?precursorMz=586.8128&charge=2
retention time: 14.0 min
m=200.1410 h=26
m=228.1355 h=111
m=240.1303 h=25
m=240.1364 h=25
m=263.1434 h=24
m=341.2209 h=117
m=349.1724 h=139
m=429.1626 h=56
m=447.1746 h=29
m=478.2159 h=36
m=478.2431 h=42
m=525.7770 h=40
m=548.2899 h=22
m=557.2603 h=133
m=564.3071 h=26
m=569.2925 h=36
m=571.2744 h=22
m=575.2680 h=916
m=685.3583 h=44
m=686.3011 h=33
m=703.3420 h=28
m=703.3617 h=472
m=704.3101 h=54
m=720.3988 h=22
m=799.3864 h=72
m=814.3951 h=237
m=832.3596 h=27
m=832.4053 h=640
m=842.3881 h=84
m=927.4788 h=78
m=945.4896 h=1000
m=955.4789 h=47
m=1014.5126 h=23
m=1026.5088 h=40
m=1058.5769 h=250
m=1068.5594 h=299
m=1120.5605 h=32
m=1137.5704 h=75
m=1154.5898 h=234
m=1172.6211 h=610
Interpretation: NLLEKPESDK
Probability correct: 99%
Modifications: none; Elemental formula: C50H85N13O19; Calculated monoisotopic mass: 1171.6085 Da; Precursor mass error: +2.2 ppm; Share of listed intensity explained: 79%; Bond coverage: 8 of 9; Stretches of unproven order: S8-D9
Ions assigned: 200.1410 -> a2, 228.1355 -> b2, 341.2209 -> b3, 349.1724 -> y3, 429.1626 -> internal-PESD, 478.2159 -> y4, 557.2603 -> y5-H2O, 575.2680 -> y5, 685.3583 -> y6-H2O, 703.3617 -> y6, 814.3951 -> y7-H2O, 832.4053 -> y7, 927.4788 -> y8-H2O, 945.4896 -> y8, 1026.5088 -> b9, 1058.5769 -> y9, 1172.6211 -> p

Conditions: Species: Adineta vaga. Experimental condition: material: whole animal soluble protein extract. Proteins were cut into peptides with trypsin. Mass spectrometer: timsTOF Pro.